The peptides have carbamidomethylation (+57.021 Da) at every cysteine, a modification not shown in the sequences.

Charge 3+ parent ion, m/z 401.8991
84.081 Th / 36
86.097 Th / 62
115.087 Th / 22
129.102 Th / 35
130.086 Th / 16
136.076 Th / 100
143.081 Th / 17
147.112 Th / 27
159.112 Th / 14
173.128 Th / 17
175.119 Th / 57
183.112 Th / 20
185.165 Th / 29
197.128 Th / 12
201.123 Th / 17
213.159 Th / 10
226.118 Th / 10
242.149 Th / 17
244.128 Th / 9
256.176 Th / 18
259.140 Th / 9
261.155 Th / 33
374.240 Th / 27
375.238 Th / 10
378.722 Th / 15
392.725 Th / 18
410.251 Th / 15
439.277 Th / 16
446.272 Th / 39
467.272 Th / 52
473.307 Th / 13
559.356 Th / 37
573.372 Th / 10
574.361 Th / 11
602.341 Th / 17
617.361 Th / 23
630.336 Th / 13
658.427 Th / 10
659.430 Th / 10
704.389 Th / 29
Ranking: {"RVPGGYTVINK": "99%"}
Formula: C54H90N16O15; Theoretical neutral mass: 1202.6772 Da; Share of listed intensity explained: 63%; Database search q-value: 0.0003; Protein match: Homogentisate 1,2-dioxygenase (Hgd, O09173); Measured neutral mass: 1202.675 Da
Ions assigned: 84.081 -> K-NH3 immonium, 86.097 -> L/I immonium, 129.102 -> y(1)-H2O+, 130.086 -> y(1)-NH3+, 136.076 -> Y immonium, 147.112 -> y(1)+, 173.128 -> internal TV-CO, 183.112 -> internal TV-H2O, 185.165 -> internal VI-CO, 197.128 -> internal VP, 201.123 -> internal TV, 213.159 -> internal VI, 244.128 -> y(2)-NH3+, 256.176 -> b(2)+, 261.155 -> y(2)+, 374.240 -> y(3)+, 410.251 -> b(4)+, 439.277 -> a(5)+, 467.272 -> b(5)+, 473.307 -> y(4)+, 574.361 -> y(5)+, 602.341 -> p++, 630.336 -> b(6)+

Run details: Taxonomy: Mus musculus. Conditions of this sample: strain: C57BL/6; material: liver; health: healthy adult male; extract: tryptic and Lys-C peptides. Digestion: trypsin. Mass spectrometer used: Q Exactive.